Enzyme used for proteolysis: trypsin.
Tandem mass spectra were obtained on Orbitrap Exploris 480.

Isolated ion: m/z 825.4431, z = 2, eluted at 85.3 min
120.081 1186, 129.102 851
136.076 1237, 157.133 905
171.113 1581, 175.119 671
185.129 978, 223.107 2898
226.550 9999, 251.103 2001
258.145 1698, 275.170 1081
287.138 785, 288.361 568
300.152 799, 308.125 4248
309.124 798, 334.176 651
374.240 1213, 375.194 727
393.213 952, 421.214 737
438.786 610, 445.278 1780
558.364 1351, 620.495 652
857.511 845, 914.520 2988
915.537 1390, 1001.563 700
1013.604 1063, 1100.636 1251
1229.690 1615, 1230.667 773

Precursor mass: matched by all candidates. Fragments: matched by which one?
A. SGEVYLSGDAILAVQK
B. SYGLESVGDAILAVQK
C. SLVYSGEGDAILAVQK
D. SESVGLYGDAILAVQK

B, i.e. SYGLESVGDAILAVQK. How many b and y ions does each candidate match? 7 for A, 12 for B, 6 for C and 6 for D.

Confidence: 99%
Peak identities: 275.17: y_2, 374.24: y_3, 445.28: y_4, 558.36: y_5, 857.51: y_8, 914.52: y_9, 1013.60: y_10, 1100.64: y_11, 1229.69: y_12, 251.10: b_2, 308.13: b_3, 421.21: b_4, 129.10: y_1-H2O, 258.15: y_2-NH3, 223.11: a_2, 393.21: a_4, 157.13: int(AI-CO), 171.11: int(GL), 185.13: int(AI), 334.18: int(YGL), 136.08: imm Y